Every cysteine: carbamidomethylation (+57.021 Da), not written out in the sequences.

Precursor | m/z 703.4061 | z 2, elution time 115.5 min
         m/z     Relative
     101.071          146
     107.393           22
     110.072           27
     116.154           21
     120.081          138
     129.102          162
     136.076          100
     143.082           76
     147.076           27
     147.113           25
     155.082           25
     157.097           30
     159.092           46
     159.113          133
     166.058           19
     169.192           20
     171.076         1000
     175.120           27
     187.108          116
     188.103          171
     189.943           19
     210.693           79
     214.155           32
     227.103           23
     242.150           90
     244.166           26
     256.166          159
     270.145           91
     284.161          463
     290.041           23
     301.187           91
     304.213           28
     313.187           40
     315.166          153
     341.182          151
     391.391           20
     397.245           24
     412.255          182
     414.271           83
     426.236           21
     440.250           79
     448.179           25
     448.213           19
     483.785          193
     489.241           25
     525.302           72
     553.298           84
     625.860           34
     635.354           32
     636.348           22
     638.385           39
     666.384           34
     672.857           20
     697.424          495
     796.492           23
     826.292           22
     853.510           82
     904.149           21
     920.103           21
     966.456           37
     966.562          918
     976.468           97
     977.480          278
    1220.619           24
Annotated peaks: y1 +K = 147.113, y2 +P = 244.166, y3 +G = 301.187, y4 +L = 414.271, y7 +P[Oxidation]GL = 697.424, y8 +V = 796.492, y9 +G = 853.510, y10 +P[Oxidation] = 966.562, y10++ = 483.785, b2 +GV = 157.097, b3 +P[Oxidation] = 270.145, b5 +GL = 440.250, b6 +P[Oxidation] = 553.298, y3-NH3 = 284.161, y4-NH3 = 397.245, y14-NH3++ = 666.384, a2 = 129.102, a3 = 242.150, a5 = 412.255, a6 = 525.302, int. P[Oxidation]G-CO = 143.082, int. GP = 155.082, int. P[Oxidation]G = 171.076, int. GLP[Oxidation]G = 341.182
Proposed peptide: GVP[Oxidation]GLP[Oxidation]GVP[Oxidation]GLLGPK (more likely than not, 75%); none of these (less likely, 25%)
Observed mass: 1404.798 Da

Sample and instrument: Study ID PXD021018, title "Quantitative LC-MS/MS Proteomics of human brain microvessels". Species: Homo sapiens. Sample details: material: brain microvessels; extract: tryptic peptides (FASP). The protein sample was treated with trypsin for digestion. Fragment spectra were generated by HCD and measured on Q Exactive HF.